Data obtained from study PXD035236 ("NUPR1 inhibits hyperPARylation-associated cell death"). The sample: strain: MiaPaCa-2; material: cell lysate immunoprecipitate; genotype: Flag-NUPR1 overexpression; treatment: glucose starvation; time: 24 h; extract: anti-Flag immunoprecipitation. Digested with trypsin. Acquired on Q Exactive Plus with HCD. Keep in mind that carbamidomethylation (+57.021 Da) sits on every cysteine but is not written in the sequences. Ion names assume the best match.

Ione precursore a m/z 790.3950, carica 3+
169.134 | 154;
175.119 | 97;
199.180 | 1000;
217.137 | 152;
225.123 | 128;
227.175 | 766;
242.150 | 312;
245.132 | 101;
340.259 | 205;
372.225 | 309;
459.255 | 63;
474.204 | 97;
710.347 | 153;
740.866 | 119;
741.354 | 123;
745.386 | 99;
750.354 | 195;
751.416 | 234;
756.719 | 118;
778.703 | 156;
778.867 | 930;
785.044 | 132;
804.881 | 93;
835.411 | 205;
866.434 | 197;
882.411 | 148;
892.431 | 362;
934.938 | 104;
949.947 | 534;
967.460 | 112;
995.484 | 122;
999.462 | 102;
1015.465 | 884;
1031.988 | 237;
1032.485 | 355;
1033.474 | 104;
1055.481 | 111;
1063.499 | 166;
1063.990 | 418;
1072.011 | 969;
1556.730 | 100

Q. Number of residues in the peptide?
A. It has 21 residues.

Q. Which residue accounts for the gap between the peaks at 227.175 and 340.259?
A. Observed 113.084, residue mass 113.084, matched to leucine or isoleucine (L/I).

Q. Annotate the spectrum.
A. a2 (199.180), internal IM-CO (217.137), b2 (227.175), internal IM (245.132), b3 (340.259), y3 (372.225), y4 (459.255), internal IMDN (474.204), y13-H2O²⁺ (741.354), y7 (745.386), y13²⁺ (750.354), y14²⁺ (778.867), y15²⁺ (835.411), y16²⁺ (892.431), y17²⁺ (949.947), y18²⁺ (1015.465), y19-NH3²⁺ (1063.499), y19²⁺ (1072.011), y14 (1556.730)

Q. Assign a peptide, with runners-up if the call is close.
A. LIIMDNLGPEQERDTGQSPQK (very high)

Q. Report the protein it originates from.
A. Signal-induced proliferation-associated 1-like protein 3 (SIPA1L3, O60292), residues 1517 to 1537.

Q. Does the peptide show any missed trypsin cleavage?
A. The peptide has 1, after R13.

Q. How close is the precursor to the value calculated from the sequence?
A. By calculation the m/z is 790.3970, which means an error of -2.6 ppm.